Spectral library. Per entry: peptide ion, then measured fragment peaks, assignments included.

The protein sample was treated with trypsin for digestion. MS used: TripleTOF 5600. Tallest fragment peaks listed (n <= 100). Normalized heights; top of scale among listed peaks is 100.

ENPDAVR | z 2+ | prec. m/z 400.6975
102.054 7 a1
110.069 8
112.087 4 imm(R-17)
116.069 4
139.049 8
143.120 8
155.079 4
157.061 4
158.089 6
171.113 5 int. AV
175.117 18 y1
181.060 15
185.089 6
187.072 4 int. DA
195.072 5
199.071 9
205.915 5
209.055 14
213.087 18 int. PD
226.081 21 b2-18
227.062 6 b2-17
244.088 6
257.164 4 y2-17
274.186 9 y2
278.111 5
279.155 29 y5^2
284.116 7
284.129 9
310.188 4
319.147 11
328.196 4 y3-17
337.188 4
345.224 54 y3
355.204 5
359.904 5
383.184 7
438.160 6 b4-18
443.221 9 y4-17
460.218 6
460.253 44 y4
500.736 2
509.189 4
540.237 4
540.293 3
557.304 100 y5
558.315 7
616.300 5
620.276 2
635.305 2
682.289 7
682.326 8
782.372 3
Confidence: 99%

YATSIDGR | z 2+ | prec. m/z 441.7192
136.075 100 imm(Y)
175.116 15 y1
184.074 15
207.113 39 a2
215.115 11 y2-17
232.135 55
232.149 22
235.104 36 b2
272.165 11
315.667 15 y6-18^2
330.137 26 y3-17
336.152 8 b3
347.171 52 y3
351.178 25 y7-18^2
387.810 7
460.255 33 y4
512.249 7
527.284 7
547.285 29 y5
561.804 15
587.281 8
648.322 33
648.339 63 y6
649.379 7
658.336 12
666.336 12
719.366 26 y7
719.416 8
864.417 26
882.444 19
970.539 7
Confidence: 99%

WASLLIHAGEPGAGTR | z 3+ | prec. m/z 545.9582
110.072 34 imm(H)
130.068 19
132.082 19
158.097 11
159.094 51 imm(W)
170.061 21
173.128 14 int. SL-28
185.116 10
201.125 10 int. SL
209.041 10
209.106 15
230.126 34 a2
241.101 17
254.152 15
258.123 25 b2
258.135 13
272.152 10
310.131 20
314.211 19 int. SLL
324.208 9
333.185 8 y3
360.046 21
385.246 10 int. ASLL
395.174 11
458.086 8
461.247 19 y5
498.267 8
523.276 13
528.198 11
533.778 5
534.256 13
536.354 10
540.289 49 parent-17^3
541.274 21 y6-17
558.284 19
558.301 13 y6
558.307 100
564.348 9
589.821 19 y12^2
635.398 9
687.364 9
706.415 7
716.376 7 y15-18^2
716.903 4
725.385 19 y15^2
725.417 19
725.901 19
744.320 7
744.369 75 y8
752.897 10
815.395 72 y9
815.417 56
821.445 9
875.491 4
892.519 4 b8
934.436 15 y10-18
947.506 6
952.440 26
952.459 40 y10
952.477 36
952.538 5
1047.555 4
1065.548 17 y11
1065.571 16
1078.586 15 b10
1291.721 19 y13
1378.750 98 y14
1470.719 4
1642.866 4
Confidence: 99%

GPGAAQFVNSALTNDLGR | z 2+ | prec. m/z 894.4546
175.120 13 y1
232.138 17 y2
242.157 13
249.111 13
277.164 14
283.138 47 b4
295.129 14
308.150 14
309.150 26
323.134 34
326.177 17
345.223 35 y3
354.181 30 b5
376.189 17
394.172 34
405.217 14
425.212 17 int. PGAAQ
460.246 17 y4
465.206 30 b6-17
470.202 17
482.236 43 b6
505.286 23
541.250 24
574.276 21
574.310 13
601.301 17
612.285 14 b7-17
629.295 34 b7
629.325 21
675.343 65 y6
710.360 26 b8-18
711.343 14 b8-17
713.298 13
728.378 48 b8
752.396 39
752.419 52
788.430 78 y7
859.440 21
859.486 30
867.477 40
885.481 31
885.926 26 parent-17^2
886.444 47
892.115 19
929.446 21 b10
946.469 30
946.507 43 y9
998.528 23
999.537 47
1000.503 52 b11
1043.535 18
1046.596 19
1060.522 53 y10
1060.563 73
1097.517 21
1113.584 18 b12
1159.560 34
1159.600 95 y11
1159.657 26
1306.595 17
1306.651 100
1306.681 30 y12
1306.734 19
1417.680 17 y13-17
1434.685 26
1434.750 44 y13
1502.790 86
1505.763 69 y14
1556.759 10 b16
1752.883 64
Confidence: 99%

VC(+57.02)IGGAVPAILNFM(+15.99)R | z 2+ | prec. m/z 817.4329
117.103 2
175.116 4 y1
243.086 3
260.105 11 b2
282.188 3
299.146 2
302.146 2
317.132 2
328.198 3
353.218 3
368.197 4
373.196 7 b3
398.232 3
399.209 2
444.222 2
445.182 3
459.192 3
467.251 3
468.269 4
502.230 2
530.272 8 a6
544.252 4
547.329 3
558.258 7
558.281 11 b6
566.319 4
583.253 6
612.320 4
619.341 3
621.365 3
629.353 6
657.311 8
657.339 20 b7
658.362 3
694.377 7
696.346 5 y5
738.046 3
749.392 4
752.731 4
772.365 3
791.366 3
809.488 4
845.440 7
846.419 5
880.460 4 y7
891.528 3
896.490 3
913.485 4
913.513 9
913.560 8
914.541 8
917.451 3
920.477 3
933.441 4
938.506 4 b10
977.443 3
977.479 6
977.513 53 y8
977.540 30
977.570 9
1012.626 3
1038.500 3
1076.571 8 y9
1076.623 7
1147.607 3 y10
1197.664 11 y12-64
1204.658 7 y11
1261.618 3
1261.672 14 y12
1310.755 7 y13-64
1374.756 15 y13
1375.784 2
1383.691 2
1616.835 8
1633.271 11
1633.856 100 parent
2211.128 10
Confidence: 99%

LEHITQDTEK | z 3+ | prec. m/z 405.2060
110.070 100 imm(H)
120.080 45
129.104 45 y1-18
130.089 63 y1-17
147.113 46 y1
215.140 39 a2
221.102 68
221.115 45
249.099 84
250.091 38
258.141 77 y2-18
267.110 79
316.174 32
362.184 45 b3-18
377.201 55 y3
380.184 92
380.205 91
387.223 38
396.179 30
475.281 30
492.236 38 y4
493.281 38 b4
524.257 17
526.291 15
550.749 15
592.256 15
594.337 15 b5
602.261 17
603.258 69 y5-17
611.361 15
620.294 30 y5
721.340 40 y6
809.087 38
816.411 30 y7-18
834.433 23 y7
835.400 23
1065.518 23
1081.511 38
Confidence: 99%